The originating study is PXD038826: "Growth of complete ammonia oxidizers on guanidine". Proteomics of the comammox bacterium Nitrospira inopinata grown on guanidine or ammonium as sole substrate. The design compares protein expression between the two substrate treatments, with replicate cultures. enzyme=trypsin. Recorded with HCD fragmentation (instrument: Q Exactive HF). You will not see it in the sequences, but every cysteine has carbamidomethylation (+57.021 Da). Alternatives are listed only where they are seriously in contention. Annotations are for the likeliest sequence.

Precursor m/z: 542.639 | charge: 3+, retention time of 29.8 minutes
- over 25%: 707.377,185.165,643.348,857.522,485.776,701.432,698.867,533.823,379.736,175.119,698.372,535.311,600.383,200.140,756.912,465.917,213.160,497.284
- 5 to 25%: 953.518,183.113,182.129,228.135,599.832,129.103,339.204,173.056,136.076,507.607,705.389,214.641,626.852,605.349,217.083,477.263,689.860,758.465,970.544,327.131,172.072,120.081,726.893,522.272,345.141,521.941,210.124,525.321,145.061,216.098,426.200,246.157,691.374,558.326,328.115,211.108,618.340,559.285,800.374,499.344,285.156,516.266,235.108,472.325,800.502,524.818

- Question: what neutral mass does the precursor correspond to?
  1624.895 Da, from (m/z − 1.00728) × 3.

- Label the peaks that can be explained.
  175.119 = y(1), 758.465 = y(6), 379.736 = y(6) 2+, 970.544 = y(8), 485.776 = y(8) 2+, 535.311 = y(9) 2+, 599.832 = y(10) 2+, 643.348 = y(11) 2+, 707.377 = y(12) 2+, 756.912 = y(13) 2+, 213.160 = b(2), 953.518 = y(8)-NH3, 477.263 = y(8)-NH3 2+, 698.372 = y(12)-H2O 2+, 698.867 = y(12)-NH3 2+, 185.165 = a(2), 216.098 = internal QS, 217.083 = internal SE, 327.131 = internal PDN, 345.141 = internal QSE, 426.200 = internal VPDN

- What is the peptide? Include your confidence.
  IVQSEVPDNLLSRR (confidence 0.99)
Probably mixed in: QVGVTGAALLR (2+, m/z 542.83): 228.135 = b(2), 285.156 = b(3), 472.325 = y(4), 600.383 = y(6), 701.432 = y(7), 800.502 = y(8), 857.522 = y(9)